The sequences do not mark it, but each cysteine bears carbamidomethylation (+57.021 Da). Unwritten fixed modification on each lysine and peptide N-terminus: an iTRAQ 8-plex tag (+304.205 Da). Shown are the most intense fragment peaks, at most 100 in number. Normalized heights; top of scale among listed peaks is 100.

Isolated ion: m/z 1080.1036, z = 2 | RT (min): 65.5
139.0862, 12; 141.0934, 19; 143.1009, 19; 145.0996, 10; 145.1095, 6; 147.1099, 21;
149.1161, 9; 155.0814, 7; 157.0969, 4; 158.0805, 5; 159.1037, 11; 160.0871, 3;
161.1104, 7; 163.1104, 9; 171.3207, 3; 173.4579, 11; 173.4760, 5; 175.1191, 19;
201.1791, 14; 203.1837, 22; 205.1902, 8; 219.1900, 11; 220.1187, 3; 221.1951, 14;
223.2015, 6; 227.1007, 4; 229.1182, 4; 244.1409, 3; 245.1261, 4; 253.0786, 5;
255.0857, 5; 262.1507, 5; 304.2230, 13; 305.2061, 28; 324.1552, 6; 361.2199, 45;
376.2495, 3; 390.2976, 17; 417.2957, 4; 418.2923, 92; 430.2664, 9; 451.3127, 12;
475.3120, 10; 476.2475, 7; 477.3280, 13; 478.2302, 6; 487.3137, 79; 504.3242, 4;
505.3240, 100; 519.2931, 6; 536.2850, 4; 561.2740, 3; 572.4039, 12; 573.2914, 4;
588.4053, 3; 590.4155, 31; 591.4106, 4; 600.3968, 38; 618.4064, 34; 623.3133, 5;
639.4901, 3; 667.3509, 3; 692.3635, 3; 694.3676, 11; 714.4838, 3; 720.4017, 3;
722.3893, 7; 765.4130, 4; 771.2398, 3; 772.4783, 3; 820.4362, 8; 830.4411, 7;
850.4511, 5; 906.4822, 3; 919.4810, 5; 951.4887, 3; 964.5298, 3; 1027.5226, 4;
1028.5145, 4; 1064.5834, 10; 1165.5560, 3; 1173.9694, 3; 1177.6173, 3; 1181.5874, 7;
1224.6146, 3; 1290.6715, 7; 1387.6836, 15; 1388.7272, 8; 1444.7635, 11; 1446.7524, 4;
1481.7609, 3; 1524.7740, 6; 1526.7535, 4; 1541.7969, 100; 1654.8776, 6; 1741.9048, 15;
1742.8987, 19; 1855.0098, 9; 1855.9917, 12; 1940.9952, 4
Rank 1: ISIPGPPETLQVFDVSR (prob. 99%)
Elemental formula: C91[13C]7H159N24[15N]O29 | Intensity explained: 59% | Bonds covered: 14 of 16 | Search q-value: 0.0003 | Residues whose order the peaks leave open: P7-E8, T9-L10
Fragment annotation: 175.1191 y1 +R; 262.1507 y2 +S; 361.2199 y3 +V; 476.2475 y4 +D; 623.3133 y5 +F; 722.3893 y6 +V; 850.4511 y7 +Q; 1064.5834 y9 +TL; 1290.6715 y11 +PE; 694.3676 y12²⁺ +P; 1444.7635 y13 +G; 1541.7969 y14 +P; 1654.8776 y15 +I; 1741.9048 y16 +S; 418.2923 b1 +I; 505.3240 b2 +S; 618.4064 b3 +I; 772.4783 b5 +PG; 244.1409 y2-H2O; 245.1261 y2-NH3; 1524.7740 y14-NH3; 487.3137 b2-H2O; 600.3968 b3-H2O; 390.2976 a1; 477.3280 a2; 590.4155 a3; 155.0814 int PG; 227.1007 int PE; 324.1552 int PPE; 478.2302 int PGPPE; 1742.8987 y16 M+1

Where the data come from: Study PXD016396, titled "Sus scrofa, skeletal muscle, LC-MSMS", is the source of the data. Species sampled: Sus scrofa domesticus. Muscle lysed in SDS/urea buffer with PMSF, reduced with TCEP, alkylated with iodoacetamide, trypsin digested, iTRAQ 8-plex labelled, pooled and fractionated; nano-LC-MS/MS on an Orbitrap instrument. Sample conditions: run type: fraction series; strain: Duroc x Landrace x Large White crossbred; material: longissimus dorsi skeletal muscle; multiplexed diets: control (1.31% lysine), lysine deficiency (0.83% lysine), lysine rescue, pooled reference; fraction: 8. The proteins had been digested by trypsin. MS2 spectra: HCD, acquired on Orbitrap Fusion.